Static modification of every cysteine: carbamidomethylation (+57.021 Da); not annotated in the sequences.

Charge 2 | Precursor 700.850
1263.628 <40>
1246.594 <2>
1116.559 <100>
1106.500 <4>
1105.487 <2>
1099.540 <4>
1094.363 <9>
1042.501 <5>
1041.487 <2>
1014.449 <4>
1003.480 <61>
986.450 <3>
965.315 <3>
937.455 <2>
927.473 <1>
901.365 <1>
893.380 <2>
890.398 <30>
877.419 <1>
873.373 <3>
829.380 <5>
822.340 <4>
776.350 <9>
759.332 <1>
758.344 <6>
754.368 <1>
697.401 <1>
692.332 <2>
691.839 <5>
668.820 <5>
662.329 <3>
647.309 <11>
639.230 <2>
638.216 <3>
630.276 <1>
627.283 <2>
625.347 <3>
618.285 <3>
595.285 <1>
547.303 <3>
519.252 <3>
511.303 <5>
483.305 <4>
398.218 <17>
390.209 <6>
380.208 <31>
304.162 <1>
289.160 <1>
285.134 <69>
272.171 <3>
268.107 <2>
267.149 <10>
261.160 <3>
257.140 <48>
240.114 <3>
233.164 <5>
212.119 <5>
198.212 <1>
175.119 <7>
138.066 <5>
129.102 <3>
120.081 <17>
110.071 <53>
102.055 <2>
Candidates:
  HFILNEQETNR	99%
PTMs: none | Chemical formula: C60H93N19O20 | Calculated mass: 1399.6844 Da | Explained intensity: 84% | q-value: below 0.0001 | Species: Sordaria macrospora | Measured neutral mass: 1399.685 Da | Stretches of unproven order: none
Identified fragments:
1263.628 <40> [y10]
1246.594 <2> [y10-NH3]
1116.559 <100> [y9]
1106.500 <4> [?]
1105.487 <2> [?]
1099.540 <4> [y9-NH3]
1094.363 <9> [?]
1042.501 <5> [?]
1041.487 <2> [?]
1014.449 <4> [?]
1003.480 <61> [y8]
986.450 <3> [y8-NH3]
965.315 <3> [?]
937.455 <2> [?]
927.473 <1> [?]
901.365 <1> [?]
893.380 <2> [?]
890.398 <30> [y7]
877.419 <1> [?]
873.373 <3> [y7-NH3]
829.380 <5> [?]
822.340 <4> [?]
776.350 <9> [y6]
759.332 <1> [y6-NH3]
758.344 <6> [y6-H2O]
754.368 <1> [?]
697.401 <1> [?]
692.332 <2> [p-NH3^2+]
691.839 <5> [p-H2O^2+]
668.820 <5> [?]
662.329 <3> [?]
647.309 <11> [y5]
639.230 <2> [?]
638.216 <3> [?]
630.276 <1> [?]
627.283 <2> [?]
625.347 <3> [b5]
618.285 <3> [?]
595.285 <1> [?]
547.303 <3> [?]
519.252 <3> [y4]
511.303 <5> [b4]
483.305 <4> [a4]
398.218 <17> [b3]
390.209 <6> [y3]
380.208 <31> [b3-H2O]
304.162 <1> [?]
289.160 <1> [y2]
285.134 <69> [b2]
272.171 <3> [?]
268.107 <2> [?]
267.149 <10> [?]
261.160 <3> [int FI]
257.140 <48> [a2]
240.114 <3> [?]
233.164 <5> [int FI-CO]
212.119 <5> [?]
198.212 <1> [?]
175.119 <7> [y1]
138.066 <5> [?]
129.102 <3> [?]
120.081 <17> [immonium F]
110.071 <53> [immonium H]
102.055 <2> [immonium E]

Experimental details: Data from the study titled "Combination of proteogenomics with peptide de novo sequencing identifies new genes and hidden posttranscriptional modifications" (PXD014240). The origin of the sample is Sordaria macrospora. Experimental condition: strain: R19027 (wild type); genotype: wild type; genome: PRJNA391581; material: mycelium; time: 7 days; medium: BMM liquid medium; method: trypsin digestion, pH 8. Protein digestion was performed with trypsin.